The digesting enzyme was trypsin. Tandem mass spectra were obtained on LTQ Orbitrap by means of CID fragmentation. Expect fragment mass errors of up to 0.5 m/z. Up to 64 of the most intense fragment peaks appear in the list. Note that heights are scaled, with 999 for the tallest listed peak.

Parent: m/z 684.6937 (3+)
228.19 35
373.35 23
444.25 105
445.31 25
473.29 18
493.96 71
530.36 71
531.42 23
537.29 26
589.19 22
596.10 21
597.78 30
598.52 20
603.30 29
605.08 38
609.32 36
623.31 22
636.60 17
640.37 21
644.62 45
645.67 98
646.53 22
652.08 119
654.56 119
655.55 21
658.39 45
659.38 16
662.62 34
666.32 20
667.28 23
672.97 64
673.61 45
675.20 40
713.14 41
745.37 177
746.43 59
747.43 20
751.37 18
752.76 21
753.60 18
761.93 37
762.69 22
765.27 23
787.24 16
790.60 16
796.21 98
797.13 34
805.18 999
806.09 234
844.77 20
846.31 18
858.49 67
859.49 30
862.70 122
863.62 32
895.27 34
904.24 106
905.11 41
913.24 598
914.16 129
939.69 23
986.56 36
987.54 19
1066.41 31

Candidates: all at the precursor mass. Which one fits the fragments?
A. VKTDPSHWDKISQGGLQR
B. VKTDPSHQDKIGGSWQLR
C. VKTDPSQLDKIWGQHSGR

Option: A; peptide: VKTDPSHWDKISQGGLQR.

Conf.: firm, 99%
Peaks accounted for:
y(4)	473.29
y(5)	530.36
y(6)	658.39
y(7)	745.37
y(8)	858.49
y(9)	986.56
y(9) 2+	493.96
y(14) 2+	805.18
y(15) 2+	862.70
y(16) 2+	913.24
y(17) 3+	652.08
b(2)	228.19
b(4)	444.25
b(9)	1066.41
b(10) 2+	597.78
b(11) 2+	654.56
b(13) 2+	761.93
y(6)-H2O	640.37
y(14)-H2O 2+	796.21
y(16)-H2O 2+	904.24
b(4) iso1	445.31
y(5) iso1	531.42
y(6) iso1	659.38
y(7) iso1	746.43
y(8) iso1	859.49
y(9) iso1	987.54